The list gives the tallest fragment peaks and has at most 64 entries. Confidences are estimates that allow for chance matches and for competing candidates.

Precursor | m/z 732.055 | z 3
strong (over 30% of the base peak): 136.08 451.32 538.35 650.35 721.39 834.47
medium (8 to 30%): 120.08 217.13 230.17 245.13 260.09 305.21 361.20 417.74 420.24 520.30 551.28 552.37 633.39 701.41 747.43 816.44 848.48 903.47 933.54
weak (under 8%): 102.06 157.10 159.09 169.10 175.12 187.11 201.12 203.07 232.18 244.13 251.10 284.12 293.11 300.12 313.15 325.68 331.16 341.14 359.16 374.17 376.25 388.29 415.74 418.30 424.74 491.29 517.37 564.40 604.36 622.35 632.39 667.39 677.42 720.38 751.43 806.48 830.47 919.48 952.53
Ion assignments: Y immonium = 136.08 | internal GV = 157.10 | internal VS-H2O = 169.10 | internal VS = 187.11 | internal SD = 203.07 | internal GVS = 244.13 | internal YS = 251.10 | internal SDG = 260.09 | tag ion = 305.21 | internal VSDG = 359.16 | b1 = 420.24 | y1 = 451.32 | y2 = 538.35 | b2 = 551.28 | a3 = 622.35 | b3 = 650.35 | y3 = 701.41 | b4 = 721.39 | a5 = 806.48 | y4 = 816.44 | b5 = 834.47 | y5 = 903.47 | b6 = 933.54
Match: (+304.21)-DMVALVSDGVSDYSK(+304.21) (very strong)
Chemical formula: C83[13C]14H158N18[15N]4O32S
Calculated mass: 2193.1484 Da
Intensity explained: 64%
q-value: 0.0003
Order taken from the database: S7-V10
Probably mixed in: (+304.21)-TNLNTYEVSIYPFEPSTDTK(+304.21), charge 4, m/z 732.64; its peaks: b2 = 520.30 | y2 = 552.37 | b3 = 633.39 | y3 = 667.39 | b4 = 747.43 | b5 = 848.48 | y6 = 952.53

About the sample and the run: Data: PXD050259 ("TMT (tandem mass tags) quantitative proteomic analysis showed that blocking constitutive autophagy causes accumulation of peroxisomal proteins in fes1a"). The analysed material came from Arabidopsis thaliana. Sample details: material: seedlings; medium: MS solid medium. The enzyme used for digestion was trypsin. Fragmentation was carried out by HCD, with Q Exactive HF as the instrument.